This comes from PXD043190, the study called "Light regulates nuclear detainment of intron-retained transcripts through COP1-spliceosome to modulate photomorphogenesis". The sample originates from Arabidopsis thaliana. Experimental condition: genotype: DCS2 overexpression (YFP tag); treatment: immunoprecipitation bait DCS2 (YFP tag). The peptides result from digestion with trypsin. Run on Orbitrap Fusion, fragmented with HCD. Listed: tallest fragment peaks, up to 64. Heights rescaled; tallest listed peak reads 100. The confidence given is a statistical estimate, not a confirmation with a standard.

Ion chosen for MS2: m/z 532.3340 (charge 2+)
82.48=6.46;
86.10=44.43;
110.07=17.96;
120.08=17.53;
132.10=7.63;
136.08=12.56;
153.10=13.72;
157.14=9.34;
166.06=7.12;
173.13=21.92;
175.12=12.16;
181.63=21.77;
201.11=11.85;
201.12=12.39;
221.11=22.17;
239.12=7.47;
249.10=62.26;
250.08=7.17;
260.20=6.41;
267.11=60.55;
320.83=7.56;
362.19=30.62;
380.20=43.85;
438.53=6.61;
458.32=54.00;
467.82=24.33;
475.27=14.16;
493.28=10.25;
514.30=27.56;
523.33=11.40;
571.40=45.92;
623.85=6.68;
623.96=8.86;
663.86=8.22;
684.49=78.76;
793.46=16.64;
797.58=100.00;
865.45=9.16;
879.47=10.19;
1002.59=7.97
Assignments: 175.12: y1, 458.32: y4, 571.40: y5, 684.49: y6, 797.58: y7, 467.82: y8 2+, 267.11: b2, 380.20: b3, 493.28: b4, 249.10: b2-H2O, 362.19: b3-H2O, 475.27: b4-H2O, 239.12: a2, 523.33: precursor-H2O 2+, 86.10: immonium L/I, 110.07: immonium H
Best match: EHLLLGLLR
Conf.: high, 99%
PTMs: none
Chemical formula: C49H86N14O12
Calculated monoisotopic mass: 1062.6550 Da
Precursor mass error: -1.4 ppm
Matched intensity: 68%
Bonds covered: 6 of 8
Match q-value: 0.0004
Neutral mass: 1062.653 Da
Cleavage: one end was not made by the enzyme
Stretches of unproven order: G6-L8